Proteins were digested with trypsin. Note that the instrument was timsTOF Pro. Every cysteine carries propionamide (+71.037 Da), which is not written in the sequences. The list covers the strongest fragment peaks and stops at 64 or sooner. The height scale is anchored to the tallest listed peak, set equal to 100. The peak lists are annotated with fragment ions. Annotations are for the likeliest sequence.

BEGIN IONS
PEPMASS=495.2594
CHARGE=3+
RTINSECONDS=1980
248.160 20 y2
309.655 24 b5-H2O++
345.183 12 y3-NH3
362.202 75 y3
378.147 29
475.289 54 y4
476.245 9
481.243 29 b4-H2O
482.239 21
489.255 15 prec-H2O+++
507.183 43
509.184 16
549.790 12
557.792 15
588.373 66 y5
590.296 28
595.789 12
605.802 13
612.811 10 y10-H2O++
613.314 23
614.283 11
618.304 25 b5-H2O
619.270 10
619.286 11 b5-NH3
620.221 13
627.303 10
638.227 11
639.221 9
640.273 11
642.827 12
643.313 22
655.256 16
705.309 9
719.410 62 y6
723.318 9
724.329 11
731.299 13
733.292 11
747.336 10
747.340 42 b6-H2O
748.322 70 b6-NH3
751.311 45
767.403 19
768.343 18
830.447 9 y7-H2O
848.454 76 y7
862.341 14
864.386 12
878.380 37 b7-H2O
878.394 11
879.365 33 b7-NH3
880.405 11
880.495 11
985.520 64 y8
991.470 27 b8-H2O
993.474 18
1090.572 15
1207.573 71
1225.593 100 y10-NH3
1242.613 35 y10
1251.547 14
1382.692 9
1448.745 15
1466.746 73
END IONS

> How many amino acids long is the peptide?
Peptide length = 12 residues.

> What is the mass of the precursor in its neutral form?
First m/z − 1.00728, then × 3: 1482.756 Da.

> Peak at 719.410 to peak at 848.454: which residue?
The gap amounts to 129.044; the matching residue is glutamate (E) at residue mass 129.043.

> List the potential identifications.
QLQEHEMLLNTK
Chance of being right: 99%

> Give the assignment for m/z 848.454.
That peak, m/z 848.454, is y7: the last 7 residues (EMLLNTK), charge 1+.